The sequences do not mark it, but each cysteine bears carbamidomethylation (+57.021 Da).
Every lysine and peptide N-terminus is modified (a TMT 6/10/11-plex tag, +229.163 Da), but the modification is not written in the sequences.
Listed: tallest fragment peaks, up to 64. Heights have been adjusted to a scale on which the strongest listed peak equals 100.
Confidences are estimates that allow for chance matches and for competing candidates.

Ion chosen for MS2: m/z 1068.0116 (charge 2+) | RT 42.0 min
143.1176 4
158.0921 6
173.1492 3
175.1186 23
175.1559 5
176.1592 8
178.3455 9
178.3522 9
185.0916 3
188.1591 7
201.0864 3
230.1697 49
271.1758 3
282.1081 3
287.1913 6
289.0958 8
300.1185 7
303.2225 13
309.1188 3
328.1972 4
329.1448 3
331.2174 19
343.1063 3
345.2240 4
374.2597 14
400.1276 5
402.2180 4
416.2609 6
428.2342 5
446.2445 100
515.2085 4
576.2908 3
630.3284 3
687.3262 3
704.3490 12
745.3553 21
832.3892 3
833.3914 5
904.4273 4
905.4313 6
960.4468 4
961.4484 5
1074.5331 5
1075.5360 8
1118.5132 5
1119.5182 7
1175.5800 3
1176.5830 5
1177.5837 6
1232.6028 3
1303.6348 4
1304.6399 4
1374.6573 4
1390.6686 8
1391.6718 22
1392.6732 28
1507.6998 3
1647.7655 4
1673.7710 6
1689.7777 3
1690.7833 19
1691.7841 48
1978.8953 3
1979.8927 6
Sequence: TDPSDSQTGLAEQCAGIR
Estimated confidence: confident
Competing matches: none found
PTMs: only the fixed ones
Chemical formula: C83[13C]4H144N25[15N]O34S
Monoisotopic mass: 2134.0164 Da
Mass error: -3.6 ppm
Matched intensity: 59%
Cleavages seen: 15 of 17
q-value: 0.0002
From protein: Cyclin-dependent kinase inhibitor 1B (CDKN1B, P46527)
Observed mass: 2134.009 Da
Annotation: [(158.0921, "y1-NH3"), (175.1186, "y1"), (185.0916, "internal PS"), (201.0864, "internal AE"), (230.1697, "whole tag"), (271.1758, "y2-NH3"), (282.1081, "internal DPS-H2O"), (289.0958, "internal QC"), (300.1185, "internal DPS"), (303.2225, "a1"), (328.1972, "y3-NH3"), (329.1448, "internal AEQ"), (331.2174, "b1"), (345.2240, "y3"), (416.2609, "y4"), (428.2342, "b2-H2O"), (446.2445, "b2"), (515.2085, "internal PSDSQ"), (576.2908, "y5"), (630.3284, "b4"), (687.3262, "y6-NH3"), (704.3490, "y6"), (745.3553, "b5"), (832.3892, "b6"), (833.3914, "y7"), (904.4273, "y8"), (960.4468, "b7"), (961.4484, "b7 isotope"), (1074.5331, "y10"), (1118.5132, "b9"), (1119.5182, "b9 isotope"), (1175.5800, "y11"), (1303.6348, "y12"), (1304.6399, "y12 isotope"), (1390.6686, "y13"), (1689.7777, "y16")]

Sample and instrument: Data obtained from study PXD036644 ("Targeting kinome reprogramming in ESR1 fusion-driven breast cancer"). The study covers Homo sapiens and Mus musculus. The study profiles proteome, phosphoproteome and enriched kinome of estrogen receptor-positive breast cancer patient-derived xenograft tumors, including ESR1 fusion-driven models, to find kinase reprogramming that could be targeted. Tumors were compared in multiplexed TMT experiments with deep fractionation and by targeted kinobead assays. Experimental condition: material: patient-derived xenograft tumor; clinical group: ER-positive breast cancer; fraction: 05. Peptides were produced with trypsin as the protease. For these measurements the instrument was LTQ Orbitrap and fragmentation was done by HCD.